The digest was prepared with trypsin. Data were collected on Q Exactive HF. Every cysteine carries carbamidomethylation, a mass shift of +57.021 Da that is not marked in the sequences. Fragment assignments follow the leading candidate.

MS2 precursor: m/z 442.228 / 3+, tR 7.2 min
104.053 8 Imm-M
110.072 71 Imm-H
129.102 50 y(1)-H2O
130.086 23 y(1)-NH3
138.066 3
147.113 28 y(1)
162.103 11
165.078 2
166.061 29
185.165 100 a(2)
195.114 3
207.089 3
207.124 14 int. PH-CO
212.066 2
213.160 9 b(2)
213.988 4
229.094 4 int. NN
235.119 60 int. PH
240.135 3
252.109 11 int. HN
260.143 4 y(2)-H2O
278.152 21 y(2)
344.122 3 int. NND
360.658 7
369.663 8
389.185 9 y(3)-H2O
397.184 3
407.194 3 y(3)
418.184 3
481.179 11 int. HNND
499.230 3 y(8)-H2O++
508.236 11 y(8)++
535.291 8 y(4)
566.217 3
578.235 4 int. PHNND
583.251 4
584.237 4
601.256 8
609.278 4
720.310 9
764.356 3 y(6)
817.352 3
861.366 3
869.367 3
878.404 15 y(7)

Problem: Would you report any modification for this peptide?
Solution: No, none to report.

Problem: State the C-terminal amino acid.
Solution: K, lysine.

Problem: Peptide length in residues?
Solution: 11 residues.

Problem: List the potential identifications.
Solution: VIPHNNDKEMK - 99%

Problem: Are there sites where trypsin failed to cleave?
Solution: Yes; the enzyme missed 1, after K8.

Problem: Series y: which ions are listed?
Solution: y1, y2, y3, y4, y6, y7 and y8.

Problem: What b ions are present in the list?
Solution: b2.